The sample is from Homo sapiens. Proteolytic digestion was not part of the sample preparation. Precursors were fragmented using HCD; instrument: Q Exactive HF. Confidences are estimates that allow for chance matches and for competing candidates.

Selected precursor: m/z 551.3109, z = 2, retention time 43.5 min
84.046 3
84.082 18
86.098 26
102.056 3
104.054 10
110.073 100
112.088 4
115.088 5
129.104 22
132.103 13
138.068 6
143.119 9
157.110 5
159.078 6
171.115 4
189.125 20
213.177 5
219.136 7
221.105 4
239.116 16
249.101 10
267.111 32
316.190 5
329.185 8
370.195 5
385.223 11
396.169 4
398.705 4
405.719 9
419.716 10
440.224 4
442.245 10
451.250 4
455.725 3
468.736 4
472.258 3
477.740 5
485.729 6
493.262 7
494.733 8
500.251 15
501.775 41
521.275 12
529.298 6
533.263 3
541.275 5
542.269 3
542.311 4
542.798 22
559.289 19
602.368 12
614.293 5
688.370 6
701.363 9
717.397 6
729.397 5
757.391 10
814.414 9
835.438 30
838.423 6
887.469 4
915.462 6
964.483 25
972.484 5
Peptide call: RLDDNIRTV
Certainty: 0.99
Alternatives: none in contention
Modified residues: none; Calculated mass: 1100.5938 Da; Matched intensity: 18%; Bonds covered: 4 of 8; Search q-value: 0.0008; Measured neutral mass: 1100.607 Da
Identified fragments:
86.10 → L/I immonium
112.09 → R-NH3 immonium
219.14 → y_2+
385.22 → b_3+
442.25 → b_7++
500.25 → b_4+
542.80 → p-NH3++
602.37 → y_5+
614.29 → b_5+
717.40 → y_6+
814.41 → y_7-H2O+
Likely interfering peptide: REVSSPTGTGL (2+), giving y_1+ 132.10, y_2+ 189.13, b_4+ 472.26, b_5+ 559.29, b_7+ 757.39, b_9+ 915.46, b_10+ 972.48